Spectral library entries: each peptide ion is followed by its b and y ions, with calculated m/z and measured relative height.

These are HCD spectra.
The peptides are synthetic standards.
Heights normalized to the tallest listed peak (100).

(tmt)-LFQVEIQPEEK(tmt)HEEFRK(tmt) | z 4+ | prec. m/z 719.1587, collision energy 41
340.226 21 y3 2+
343.254 41 b1
376.276 27 y1
404.748 8 y4 2+
469.269 1 y5 2+
477.954 4 y7 3+
490.323 44 b2
520.968 4 y8 3+
532.377 2 y2
537.798 6 y6 2+
596.333 14 y10 3+
618.381 100 b3
639.019 2 y11 3+
646.368 8 b12 3+
676.714 2 y12 3+
679.445 10 y3
716.427 12 y7 2+
717.450 45 b4
719.728 3 y13 3+
780.949 8 y8 2+
808.488 6 y4
845.470 9 y9 2+
846.492 73 b5
893.996 45 y10 2+
937.530 5 y5
958.026 4 y11 2+
959.576 10 b6
1014.568 4 y12 2+
1074.589 6 y6
1079.089 2 y13 2+
1087.635 4 b7
1098.091 1 b14 2+
1128.623 2 y14 2+

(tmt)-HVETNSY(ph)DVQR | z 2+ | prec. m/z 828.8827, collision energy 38
175.119 67 y1
303.178 20 y2
367.229 100 b1
402.246 91 y3
466.298 49 b2
595.340 37 b3
628.263 18 b8 2+
847.335 10 y6
897.463 8 b6
1062.425 25 y8
1191.468 12 y9
1255.519 30 b8
1290.536 29 y10
1482.646 11 b10

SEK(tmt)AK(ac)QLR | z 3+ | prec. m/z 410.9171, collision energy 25
175.119 8 y1
217.082 22 b2
287.674 22 b3 2+
288.203 9 y2
293.687 7 y4 2+
323.192 2 b4 2+
329.206 13 y5 2+
408.245 10 b5 2+
416.262 42 y3
472.274 2 b6 2+
507.835 100 y6 2+
528.816 1 b7 2+
572.356 6 y7 2+
574.340 15 b3
586.367 23 y4
645.377 4 b4
657.404 28 y5

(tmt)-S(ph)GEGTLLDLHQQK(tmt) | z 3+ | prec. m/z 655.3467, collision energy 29
316.700 5 y3 2+
376.276 41 y1
385.230 83 y4 2+
397.169 11 b1
441.772 96 y5 2+
499.285 11 y6 2+
504.334 65 y2
555.827 5 y7 2+
583.233 8 b3
612.369 3 y8 2+
632.393 100 y3
640.254 3 b4
662.893 1 y9 2+
666.824 19 b10 2+
691.404 7 y10 2+
730.853 15 b11 2+
741.302 4 b5
769.452 24 y4
784.436 6 y12 2+
794.882 4 b12 2+
854.386 8 b6
882.536 3 y5
967.470 5 b7
997.563 6 y6
1082.497 33 b8
1195.581 14 b9

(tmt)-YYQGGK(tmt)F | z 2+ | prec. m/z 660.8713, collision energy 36
393.234 81 b1
523.344 15 y2
556.297 45 b2
578.332 27 b6 2+
580.366 19 y3
637.387 75 y4
684.355 47 b3
741.377 16 b4
765.446 50 y5
798.398 17 b5
928.509 100 y6

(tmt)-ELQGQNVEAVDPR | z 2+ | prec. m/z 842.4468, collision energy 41
175.119 31 y1
272.172 100 y2
359.213 17 b1
472.297 9 b2
600.355 9 b3
657.377 4 b4
785.435 6 b5
899.478 9 b6
998.547 3 b7
1127.589 3 b8
1198.627 1 b9
1412.722 1 b11

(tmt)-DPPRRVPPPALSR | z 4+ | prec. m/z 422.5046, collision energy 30
175.119 1 y1
345.197 37 b1
369.219 1 y7 2+
446.272 1 y4
448.274 100 y12 3+
543.325 3 y5